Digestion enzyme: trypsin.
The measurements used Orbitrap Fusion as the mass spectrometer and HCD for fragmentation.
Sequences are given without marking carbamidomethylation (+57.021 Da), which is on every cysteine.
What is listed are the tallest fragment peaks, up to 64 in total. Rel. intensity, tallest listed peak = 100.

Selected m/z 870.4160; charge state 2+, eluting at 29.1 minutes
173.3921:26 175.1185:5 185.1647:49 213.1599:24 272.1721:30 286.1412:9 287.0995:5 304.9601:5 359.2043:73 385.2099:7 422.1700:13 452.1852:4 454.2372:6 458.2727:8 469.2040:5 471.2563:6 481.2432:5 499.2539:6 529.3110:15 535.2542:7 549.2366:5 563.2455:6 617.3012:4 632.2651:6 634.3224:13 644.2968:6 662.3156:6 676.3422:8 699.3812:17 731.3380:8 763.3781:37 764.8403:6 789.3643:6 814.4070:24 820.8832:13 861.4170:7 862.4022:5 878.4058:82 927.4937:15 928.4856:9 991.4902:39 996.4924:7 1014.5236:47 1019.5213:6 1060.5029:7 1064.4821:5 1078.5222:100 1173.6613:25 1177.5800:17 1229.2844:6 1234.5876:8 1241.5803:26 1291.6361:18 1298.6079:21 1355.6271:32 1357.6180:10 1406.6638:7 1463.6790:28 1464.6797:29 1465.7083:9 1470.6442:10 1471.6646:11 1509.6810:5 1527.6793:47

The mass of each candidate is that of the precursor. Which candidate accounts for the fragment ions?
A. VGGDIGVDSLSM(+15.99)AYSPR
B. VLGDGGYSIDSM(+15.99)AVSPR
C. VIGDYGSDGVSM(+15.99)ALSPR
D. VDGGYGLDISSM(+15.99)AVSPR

B fits best. Ion matches (b and y): 7 for A, 21 for B, 9 for C and 12 for D.

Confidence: high
Identified fragments:
175.12	y(1)
185.16	a(2)
213.16	b(2)
272.17	y(2)
286.14	int. LGD
287.10	int. GDGG
359.20	y(3)
385.21	b(4)
458.27	y(4)
471.26	a(6)
481.24	b(6)-H2O
499.25	b(6)
529.31	y(5)
634.32	a(7)
662.32	b(7)
676.34	y(6)
699.38	y(7)-CH4SO
731.34	b(8)-H2O
763.38	y(7)
814.41	y(8)-CH4SO
820.88	y(16)++
861.42	precursor-H2O++
878.41	y(8)
927.49	y(9)-CH4SO
991.49	y(9)
1014.52	y(10)-CH4SO
1060.50	y(10)-H2O
1064.48	b(11)
1078.52	y(10)
1177.58	y(11)-CH4SO
1241.58	y(11)
1291.64	y(13)-CH4SO
1298.61	y(12)
1355.63	y(13)
1406.66	y(14)-CH4SO
1463.68	y(15)-CH4SO
1464.68	y(15)-CH4SO isotope
1470.64	y(14)
1527.68	y(15)